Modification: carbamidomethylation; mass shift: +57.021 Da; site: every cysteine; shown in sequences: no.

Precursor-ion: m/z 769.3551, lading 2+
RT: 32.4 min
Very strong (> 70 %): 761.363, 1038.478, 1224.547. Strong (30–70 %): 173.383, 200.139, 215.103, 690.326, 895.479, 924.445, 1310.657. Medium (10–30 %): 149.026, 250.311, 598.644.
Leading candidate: VDVGENYADELADK
Confidence: fairly confident, 90%
Chemical formula: C65H100N16O27
Monoisotopic mass: 1536.6944 Da
Mass error: +0.8 ppm
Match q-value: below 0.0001
Protein: Alanine racemase N-terminal domain-containing protein (FEAC_15670, A0A0D8FTM9)
Location: 50-63
Peptide ends: one end was not made by the enzyme
Peak assignments:
| m/z | ion |
|---|---|
| 215.103 | b2+ |
| 690.326 | y6+ |
| 761.363 | y7+ |
| 924.445 | y8+ |
| 1038.478 | y9+ |
| 1224.547 | y11+ |

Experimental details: The sample originates from Ferrimicrobium acidiphilum DSM 19497. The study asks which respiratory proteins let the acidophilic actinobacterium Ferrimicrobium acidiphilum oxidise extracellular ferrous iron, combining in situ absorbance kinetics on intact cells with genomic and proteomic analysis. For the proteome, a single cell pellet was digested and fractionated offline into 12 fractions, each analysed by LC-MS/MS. The digesting enzyme was trypsin. Instrument = Orbitrap Fusion; fragmentation = HCD.